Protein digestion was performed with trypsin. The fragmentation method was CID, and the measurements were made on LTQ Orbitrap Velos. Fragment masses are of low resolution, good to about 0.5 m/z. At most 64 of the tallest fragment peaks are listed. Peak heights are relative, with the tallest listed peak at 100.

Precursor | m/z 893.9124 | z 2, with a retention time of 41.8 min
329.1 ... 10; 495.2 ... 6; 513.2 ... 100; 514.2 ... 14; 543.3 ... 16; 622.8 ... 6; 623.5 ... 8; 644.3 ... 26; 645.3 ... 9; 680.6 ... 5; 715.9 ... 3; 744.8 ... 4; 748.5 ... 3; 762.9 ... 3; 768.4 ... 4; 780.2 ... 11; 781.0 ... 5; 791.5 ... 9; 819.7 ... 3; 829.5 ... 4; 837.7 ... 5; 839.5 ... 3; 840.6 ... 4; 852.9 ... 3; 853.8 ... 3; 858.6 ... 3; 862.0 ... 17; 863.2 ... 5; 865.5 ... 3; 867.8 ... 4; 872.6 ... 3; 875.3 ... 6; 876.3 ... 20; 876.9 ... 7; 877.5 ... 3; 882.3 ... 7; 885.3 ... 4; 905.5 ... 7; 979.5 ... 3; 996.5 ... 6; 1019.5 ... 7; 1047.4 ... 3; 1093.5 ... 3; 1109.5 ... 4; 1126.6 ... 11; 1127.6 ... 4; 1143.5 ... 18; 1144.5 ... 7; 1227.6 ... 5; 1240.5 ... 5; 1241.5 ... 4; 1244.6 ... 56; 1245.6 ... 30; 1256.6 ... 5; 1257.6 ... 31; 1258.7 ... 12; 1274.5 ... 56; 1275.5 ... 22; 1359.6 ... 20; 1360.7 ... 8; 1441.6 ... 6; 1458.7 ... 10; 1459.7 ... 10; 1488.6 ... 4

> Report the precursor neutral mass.
1785.810 Da, i.e. (m/z − 1.00728) × 2.

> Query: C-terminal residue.
The residue is arginine (R).

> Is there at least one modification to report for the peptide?
Nope.

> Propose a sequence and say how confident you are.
{"INAEDPQNNFMPSPGR": "99%"}

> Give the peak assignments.
mz,ion
329.1,y3 +PGR
513.2,y5 +PS
644.3,y6 +M
791.5,y7 +F
905.5,y8 +N
1019.5,y9 +N
1244.6,y11 +PQ
622.8,y11++
1359.6,y12 +D
1488.6,y13 +E
780.2,y14++ +A
543.3,b5
768.4,b7 +PQ
882.3,b8 +N
996.5,b9 +N
1143.5,b10 +F
1274.5,b11 +M
1458.7,b13 +PS
495.2,y5-H2O
1227.6,y11-NH3
979.5,b9-NH3
1126.6,b10-NH3
1256.6,b11-H2O
1257.6,b11-NH3
1441.6,b13-NH3
514.2,y5 isotope
645.3,y6 isotope
1127.6,b10-NH3 isotope
1144.5,b10 isotope
1245.6,y11 isotope
1258.7,b11-NH3 isotope
1275.5,b11 isotope
1360.7,y12 isotope
1459.7,b13 isotope